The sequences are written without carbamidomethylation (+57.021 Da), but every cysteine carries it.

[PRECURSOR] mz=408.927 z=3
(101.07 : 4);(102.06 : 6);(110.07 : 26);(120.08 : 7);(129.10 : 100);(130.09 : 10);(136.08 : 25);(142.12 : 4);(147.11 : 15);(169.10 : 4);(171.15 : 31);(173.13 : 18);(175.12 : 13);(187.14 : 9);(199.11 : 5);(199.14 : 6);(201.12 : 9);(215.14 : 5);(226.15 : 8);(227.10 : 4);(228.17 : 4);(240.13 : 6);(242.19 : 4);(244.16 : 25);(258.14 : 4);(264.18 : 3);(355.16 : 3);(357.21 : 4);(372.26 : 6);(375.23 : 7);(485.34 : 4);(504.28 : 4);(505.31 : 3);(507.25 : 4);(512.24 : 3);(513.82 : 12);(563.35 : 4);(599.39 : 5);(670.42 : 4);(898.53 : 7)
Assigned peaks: [(147.11, "y1 +K"), (244.16, "y2 +P"), (372.26, "y3 +K"), (485.34, "y4 +L"), (599.39, "y5 +N"), (670.42, "y6 +A"), (898.53, "y8 +EV"), (513.82, "y9^2 +K"), (563.35, "y10^2 +V"), (199.14, "b2 +VV"), (129.10, "y1-H2O"), (130.09, "y1-NH3"), (226.15, "y2-H2O"), (505.31, "y9-NH3^2"), (171.15, "a2"), (357.21, "int. VKE"), (102.06, "immonium E")]
Top candidate: VVKEVANLKPK
Assignment confidence: very high
Monoisotopic mass: 1223.7602 Da; Backbone bonds with an ion: 9 of 10; Protein's organism: Homo sapiens

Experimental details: Source species: Homo sapiens. Experimental condition: method: strong cation exchange fractionation; extract: strong cation exchange peptide fraction; fraction: SCX fraction X. Cleaved with trypsin. Frag. method: HCD.